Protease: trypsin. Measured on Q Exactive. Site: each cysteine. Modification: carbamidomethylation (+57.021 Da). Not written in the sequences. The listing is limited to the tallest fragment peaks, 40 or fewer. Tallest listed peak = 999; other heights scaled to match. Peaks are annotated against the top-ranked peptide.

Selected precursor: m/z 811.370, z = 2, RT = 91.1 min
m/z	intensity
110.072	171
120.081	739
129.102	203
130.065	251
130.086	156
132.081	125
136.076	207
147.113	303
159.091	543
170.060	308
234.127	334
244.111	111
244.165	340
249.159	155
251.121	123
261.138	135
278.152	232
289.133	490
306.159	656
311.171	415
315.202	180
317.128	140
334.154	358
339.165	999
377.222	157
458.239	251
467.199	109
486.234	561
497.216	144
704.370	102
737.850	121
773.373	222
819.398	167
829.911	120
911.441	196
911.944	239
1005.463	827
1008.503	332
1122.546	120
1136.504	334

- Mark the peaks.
  y1 +K (147.113); y2 +P (244.165); y3 +A (315.202); y6 +QFN (704.370); y7 +D (819.398); y9 +GE (1005.463); y10 +M (1136.504); b3 +(-17.03)-QNL (339.165); b4 +F (486.234); y1-H2O (129.102); y1-NH3 (130.086); a3 (311.171); a4 (458.239); imm(F) (120.081)

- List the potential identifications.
  (-17.03)-QNLFMGEDQFNAPK (0.99)

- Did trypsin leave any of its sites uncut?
  Zero.